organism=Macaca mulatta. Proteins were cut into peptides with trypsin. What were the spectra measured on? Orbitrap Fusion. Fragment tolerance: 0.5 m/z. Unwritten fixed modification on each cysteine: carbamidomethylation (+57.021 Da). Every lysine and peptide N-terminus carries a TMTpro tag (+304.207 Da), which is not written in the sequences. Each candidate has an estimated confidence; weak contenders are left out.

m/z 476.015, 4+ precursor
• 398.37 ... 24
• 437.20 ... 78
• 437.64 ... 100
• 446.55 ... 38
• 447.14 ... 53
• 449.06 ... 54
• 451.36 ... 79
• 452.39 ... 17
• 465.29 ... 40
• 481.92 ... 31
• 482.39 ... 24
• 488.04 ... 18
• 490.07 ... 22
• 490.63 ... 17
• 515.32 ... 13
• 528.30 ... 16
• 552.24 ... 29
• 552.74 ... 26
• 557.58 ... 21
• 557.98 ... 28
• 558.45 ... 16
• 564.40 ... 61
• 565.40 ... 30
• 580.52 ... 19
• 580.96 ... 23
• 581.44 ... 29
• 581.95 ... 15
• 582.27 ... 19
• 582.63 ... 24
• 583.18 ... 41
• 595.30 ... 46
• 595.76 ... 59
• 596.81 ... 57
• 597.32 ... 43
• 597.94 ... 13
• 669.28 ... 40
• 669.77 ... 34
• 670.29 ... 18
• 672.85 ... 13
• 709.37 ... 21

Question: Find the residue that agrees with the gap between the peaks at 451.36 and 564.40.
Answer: Gap of 113.04 observed, consistent with residue mass 113.08 for leucine or isoleucine (L/I).

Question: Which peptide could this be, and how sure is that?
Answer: CPFHEQPHLK [firm]

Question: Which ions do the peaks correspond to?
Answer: {"451.36": "y1+", "437.20": "a1+", "564.40": "y2+", "597.32": "y7++", "465.29": "b1+", "669.28": "b8++", "565.40": "y2+ isotope", "552.24": "b6++", "709.37": "b3+", "452.39": "y1+ isotope", "528.30": "y6++"}

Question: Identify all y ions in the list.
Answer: y1, y2, y6 and y7.